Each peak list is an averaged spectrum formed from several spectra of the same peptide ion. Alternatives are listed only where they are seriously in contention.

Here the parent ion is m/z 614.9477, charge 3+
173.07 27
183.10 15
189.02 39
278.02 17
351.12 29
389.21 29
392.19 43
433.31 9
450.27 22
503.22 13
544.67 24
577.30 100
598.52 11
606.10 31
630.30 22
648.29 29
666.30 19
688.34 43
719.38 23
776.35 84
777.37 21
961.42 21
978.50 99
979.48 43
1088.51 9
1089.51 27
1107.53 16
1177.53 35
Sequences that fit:
  STVTGGYAQSDAQGQMNK (high)
Modifications: none
Elemental formula: C74H119N23O30S
Backbone bonds with an ion: 8 of 17
Source protein: Outer membrane protein X (ompX, P0A917)
Protein's organism: Escherichia coli
Assignments:
m/z 189.02: b2+
m/z 389.21: b4+
m/z 392.19: y3+
m/z 433.31: b9++
m/z 503.22: b6+
m/z 544.67: y10-H2O++
m/z 577.30: y5+
m/z 648.29: b7-H2O+
m/z 666.30: b7+
m/z 688.34: y6-NH3+
m/z 719.38: b8-H2O+
m/z 776.35: y7+
m/z 777.37: y7+ isotope
m/z 961.42: y9-NH3+
m/z 978.50: y9+
m/z 979.48: y9+ isotope
m/z 1088.51: y10-H2O+
m/z 1089.51: y10-NH3+
m/z 1177.53: y11+

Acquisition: Taxon: Escherichia coli. Fragmentation = HCD. The fragment scans are low resolution (about ±0.5 m/z).